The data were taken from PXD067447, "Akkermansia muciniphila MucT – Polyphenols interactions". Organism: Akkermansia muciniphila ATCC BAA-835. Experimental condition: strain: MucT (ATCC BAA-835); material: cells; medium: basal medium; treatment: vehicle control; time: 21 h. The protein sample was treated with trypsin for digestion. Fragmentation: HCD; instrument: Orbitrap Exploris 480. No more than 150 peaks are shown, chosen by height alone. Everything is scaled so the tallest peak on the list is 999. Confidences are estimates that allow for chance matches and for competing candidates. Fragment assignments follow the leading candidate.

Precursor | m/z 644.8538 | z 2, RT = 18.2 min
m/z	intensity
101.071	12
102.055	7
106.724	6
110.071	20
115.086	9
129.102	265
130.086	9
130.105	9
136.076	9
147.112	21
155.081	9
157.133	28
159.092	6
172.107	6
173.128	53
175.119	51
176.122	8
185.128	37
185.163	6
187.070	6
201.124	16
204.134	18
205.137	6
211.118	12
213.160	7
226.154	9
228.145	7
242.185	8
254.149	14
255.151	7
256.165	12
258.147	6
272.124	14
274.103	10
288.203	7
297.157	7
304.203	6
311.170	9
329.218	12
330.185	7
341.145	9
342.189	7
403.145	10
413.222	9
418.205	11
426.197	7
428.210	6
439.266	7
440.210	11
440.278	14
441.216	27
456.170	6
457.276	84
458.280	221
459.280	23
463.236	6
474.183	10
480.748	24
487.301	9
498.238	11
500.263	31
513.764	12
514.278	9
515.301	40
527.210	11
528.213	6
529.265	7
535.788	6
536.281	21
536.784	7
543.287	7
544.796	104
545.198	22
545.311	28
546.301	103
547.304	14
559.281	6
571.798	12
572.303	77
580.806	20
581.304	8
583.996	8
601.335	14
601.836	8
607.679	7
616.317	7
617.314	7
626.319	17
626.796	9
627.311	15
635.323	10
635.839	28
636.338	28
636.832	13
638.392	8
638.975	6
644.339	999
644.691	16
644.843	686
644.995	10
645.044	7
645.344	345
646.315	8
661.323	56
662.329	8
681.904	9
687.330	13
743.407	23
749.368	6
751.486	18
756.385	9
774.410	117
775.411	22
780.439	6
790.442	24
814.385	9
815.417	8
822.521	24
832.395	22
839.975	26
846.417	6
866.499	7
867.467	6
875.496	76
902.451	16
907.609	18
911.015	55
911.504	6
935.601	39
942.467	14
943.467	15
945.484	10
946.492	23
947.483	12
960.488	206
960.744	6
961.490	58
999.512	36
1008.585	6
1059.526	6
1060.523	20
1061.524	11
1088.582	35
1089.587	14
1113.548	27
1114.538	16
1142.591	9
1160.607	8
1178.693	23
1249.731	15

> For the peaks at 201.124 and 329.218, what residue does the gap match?
The gap amounts to 128.094; the matching residue is lysine (K) at residue mass 128.095.

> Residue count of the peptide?
Length: 10 residues.

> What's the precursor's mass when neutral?
1287.693 Da = 2 × (m/z − 1.00728).

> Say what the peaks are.
147.112 -> y1 +K; 546.301 -> y4 +QRD; 661.323 -> y5 +D; 774.410 -> y6 +L; 960.488 -> y7 +W; 480.748 -> y7^2+; 1088.582 -> y8 +K; 544.796 -> y8^2+; 601.335 -> y9^2+ +L; 201.124 -> b2 +SL; 329.218 -> b3 +K; 515.301 -> b4 +W; 743.407 -> b6 +LD; 1142.591 -> b9 +QRD; 571.798 -> b9^2+; 129.102 -> y1-H2O; 130.086 -> y1-NH3; 529.265 -> y4-NH3; 942.467 -> y7-H2O; 943.467 -> y7-NH3; 535.788 -> y8-H2O^2+; 536.281 -> y8-NH3^2+; 173.128 -> a2; 487.301 -> a4; 635.839 -> precursor-H2O^2+; 636.338 -> precursor-NH3^2+; 101.071 -> Q immonium; 159.092 -> W immonium; 130.105 -> y1-H2O 13C; 536.784 -> y8-NH3^2+ 13C; 547.304 -> y4 13C; 601.836 -> y9^2+ 13C; 662.329 -> y5 13C; 775.411 -> y6 13C; 961.490 -> y7 13C; 1089.587 -> y8 13C

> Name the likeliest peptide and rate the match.
SLKWLDQRDK (prob. 0.99)
Looks chimeric with: LAAVTRPLLPSKDPAQEK, 3+, precursor 645.37. Ions: 185.128 -> b2; 256.165 -> b3; 572.303 -> y5; 687.330 -> y6; 822.521 -> b8; 902.451 -> y8; 935.601 -> b9; 999.512 -> y9